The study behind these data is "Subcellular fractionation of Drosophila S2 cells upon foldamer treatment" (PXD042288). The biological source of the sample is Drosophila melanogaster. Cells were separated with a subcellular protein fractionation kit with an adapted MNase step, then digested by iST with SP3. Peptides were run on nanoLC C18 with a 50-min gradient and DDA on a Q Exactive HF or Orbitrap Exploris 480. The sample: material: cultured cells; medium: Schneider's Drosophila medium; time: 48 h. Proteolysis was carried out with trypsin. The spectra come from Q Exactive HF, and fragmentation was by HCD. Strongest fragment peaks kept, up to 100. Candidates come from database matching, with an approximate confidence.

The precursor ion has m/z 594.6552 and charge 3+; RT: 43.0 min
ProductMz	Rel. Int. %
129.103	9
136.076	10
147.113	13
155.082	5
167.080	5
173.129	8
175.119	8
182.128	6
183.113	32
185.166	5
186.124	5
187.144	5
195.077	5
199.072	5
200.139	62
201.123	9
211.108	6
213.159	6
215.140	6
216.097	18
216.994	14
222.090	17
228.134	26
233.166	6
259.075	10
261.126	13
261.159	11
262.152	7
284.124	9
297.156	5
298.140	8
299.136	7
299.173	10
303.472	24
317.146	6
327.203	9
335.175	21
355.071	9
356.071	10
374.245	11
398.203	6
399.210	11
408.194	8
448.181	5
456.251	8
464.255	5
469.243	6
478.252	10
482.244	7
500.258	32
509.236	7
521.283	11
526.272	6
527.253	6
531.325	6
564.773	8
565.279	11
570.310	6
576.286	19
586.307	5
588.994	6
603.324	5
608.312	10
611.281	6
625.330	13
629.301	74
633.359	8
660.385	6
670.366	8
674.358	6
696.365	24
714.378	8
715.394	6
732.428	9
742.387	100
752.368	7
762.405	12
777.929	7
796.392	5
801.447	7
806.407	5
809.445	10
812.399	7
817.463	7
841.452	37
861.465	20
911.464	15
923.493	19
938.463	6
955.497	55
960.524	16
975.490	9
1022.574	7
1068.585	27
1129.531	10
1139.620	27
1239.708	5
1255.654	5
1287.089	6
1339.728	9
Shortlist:
1) QVSQTVALNVIETHSR (very high)
Mods: none
Elemental formula: C75H128N24O26
Precursor mass error: +0.3 ppm
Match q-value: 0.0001
Measured neutral mass: 1780.944 Da
Residues the ladder does not order: Q1-V2, S3-Q4, T5-V6
Explained peaks: y6+ = 742.387 | y5+ = 629.301 | a2+ = 200.139 | y8+ = 955.497 | y7+ = 841.452 | internal TV-H2O = 183.113 | y4+ = 500.258 | y10+ = 1139.620 | y9+ = 1068.585 | b2+ = 228.134 | b7-H2O+ = 696.365 | b9-H2O+ = 923.493 | internal SQ = 216.097 | b6-H2O+ = 625.330 | y3+ = 399.210 | internal ALN = 299.173 | y8++ = 478.252 | b8-H2O+ = 809.445 | internal LNV = 327.203 | internal TV = 201.123 | y12+ = 1339.728 | b3-NH3+ = 298.140 | y12++ = 670.366 | y1+ = 175.119 | b7+ = 714.378 | internal TV-CO = 173.129 | internal SQT-H2O = 299.136 | b10-H2O+ = 1022.574 | y4-H2O+ = 482.244 | y2+ = 262.152 | b5-NH3+ = 527.253 | y8-NH3+ = 938.463 | y10++ = 570.310 | internal SQT = 317.146 | y8-H2O++ = 469.243 | b2-NH3+ = 211.108 | internal VI = 213.159 | internal VI-CO = 185.166 | b3-H2O+ = 297.156